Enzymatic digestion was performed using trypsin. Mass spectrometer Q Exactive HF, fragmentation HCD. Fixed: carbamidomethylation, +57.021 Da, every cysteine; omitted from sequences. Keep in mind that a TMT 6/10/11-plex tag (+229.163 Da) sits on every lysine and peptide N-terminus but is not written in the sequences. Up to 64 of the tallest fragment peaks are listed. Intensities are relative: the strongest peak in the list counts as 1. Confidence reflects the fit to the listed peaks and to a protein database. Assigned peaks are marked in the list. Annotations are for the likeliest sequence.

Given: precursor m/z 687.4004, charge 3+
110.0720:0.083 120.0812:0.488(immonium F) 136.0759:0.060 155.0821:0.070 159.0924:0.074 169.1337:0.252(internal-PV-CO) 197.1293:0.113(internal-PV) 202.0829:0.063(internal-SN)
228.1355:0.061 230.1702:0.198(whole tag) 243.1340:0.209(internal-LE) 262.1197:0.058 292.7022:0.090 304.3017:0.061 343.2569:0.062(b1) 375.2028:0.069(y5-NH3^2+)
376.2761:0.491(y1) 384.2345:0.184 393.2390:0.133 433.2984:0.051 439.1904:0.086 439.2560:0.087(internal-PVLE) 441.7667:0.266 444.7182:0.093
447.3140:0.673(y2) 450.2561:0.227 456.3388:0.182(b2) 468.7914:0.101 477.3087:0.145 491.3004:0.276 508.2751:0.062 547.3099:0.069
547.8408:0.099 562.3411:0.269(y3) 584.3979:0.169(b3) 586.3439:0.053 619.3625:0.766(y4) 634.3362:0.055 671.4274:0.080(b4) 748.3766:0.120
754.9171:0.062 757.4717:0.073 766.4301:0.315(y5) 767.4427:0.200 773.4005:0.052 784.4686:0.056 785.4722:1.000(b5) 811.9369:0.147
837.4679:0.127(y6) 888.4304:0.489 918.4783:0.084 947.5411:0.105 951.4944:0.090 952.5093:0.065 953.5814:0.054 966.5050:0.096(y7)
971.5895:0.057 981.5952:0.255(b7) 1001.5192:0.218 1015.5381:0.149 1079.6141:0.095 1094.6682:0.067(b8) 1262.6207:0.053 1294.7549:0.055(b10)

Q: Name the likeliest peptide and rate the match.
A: LLQSNPVLEAFGN(+0.98)AK
Confidence in the match: 0.99